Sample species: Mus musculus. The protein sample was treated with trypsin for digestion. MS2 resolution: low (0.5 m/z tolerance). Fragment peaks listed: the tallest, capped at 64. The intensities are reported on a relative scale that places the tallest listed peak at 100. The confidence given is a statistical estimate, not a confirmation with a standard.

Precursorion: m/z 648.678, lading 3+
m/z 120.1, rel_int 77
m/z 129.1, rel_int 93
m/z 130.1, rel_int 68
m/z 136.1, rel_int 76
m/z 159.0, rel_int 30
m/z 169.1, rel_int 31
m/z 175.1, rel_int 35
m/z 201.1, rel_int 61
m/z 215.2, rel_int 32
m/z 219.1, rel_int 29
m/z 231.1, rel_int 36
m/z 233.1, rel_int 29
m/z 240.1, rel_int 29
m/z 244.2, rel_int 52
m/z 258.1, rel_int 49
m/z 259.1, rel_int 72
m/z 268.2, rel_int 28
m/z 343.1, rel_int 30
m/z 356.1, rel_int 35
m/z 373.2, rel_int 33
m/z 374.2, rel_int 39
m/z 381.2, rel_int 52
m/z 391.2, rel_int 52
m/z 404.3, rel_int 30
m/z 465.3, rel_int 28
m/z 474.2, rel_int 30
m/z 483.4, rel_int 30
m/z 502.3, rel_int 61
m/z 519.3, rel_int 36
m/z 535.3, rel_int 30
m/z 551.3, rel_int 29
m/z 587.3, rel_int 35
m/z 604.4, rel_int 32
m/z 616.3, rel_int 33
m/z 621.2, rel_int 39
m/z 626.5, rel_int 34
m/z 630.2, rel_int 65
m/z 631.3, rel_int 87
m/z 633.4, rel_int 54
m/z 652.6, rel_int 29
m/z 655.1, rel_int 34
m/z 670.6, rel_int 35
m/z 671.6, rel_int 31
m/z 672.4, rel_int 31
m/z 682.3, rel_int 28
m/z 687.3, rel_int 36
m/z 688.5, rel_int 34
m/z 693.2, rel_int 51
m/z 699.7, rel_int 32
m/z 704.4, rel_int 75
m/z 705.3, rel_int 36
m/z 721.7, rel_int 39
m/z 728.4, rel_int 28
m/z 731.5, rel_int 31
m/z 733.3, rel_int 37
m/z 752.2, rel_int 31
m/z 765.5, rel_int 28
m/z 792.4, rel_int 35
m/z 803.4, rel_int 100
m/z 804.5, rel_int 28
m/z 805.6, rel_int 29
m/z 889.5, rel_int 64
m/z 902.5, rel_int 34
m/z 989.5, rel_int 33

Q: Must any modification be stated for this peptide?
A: None to report.

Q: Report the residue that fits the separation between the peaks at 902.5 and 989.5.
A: The step is 87.0; serine (S) has residue mass 87.0 and matches it.

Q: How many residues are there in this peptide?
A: Residues: 19.

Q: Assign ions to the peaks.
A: 120.1 = immonium F | 175.1 = y(1) | 219.1 = b(2) | 404.3 = y(4) | 519.3 = y(5) | 621.2 = b(12) 2+ | 633.4 = y(6) | 693.2 = y(14) 2+ | 704.4 = y(7) | 705.3 = y(7) M+1 | 803.4 = y(8) | 804.5 = y(8) M+1 | 902.5 = y(9) | 989.5 = y(10)

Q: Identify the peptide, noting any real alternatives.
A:
1. FALEVPGLQSVVANDASAR | firm, 99%

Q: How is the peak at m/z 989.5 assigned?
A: What appears at m/z 989.5 is y(10), namely the last 10 residues (SVVANDASAR), charge 1+.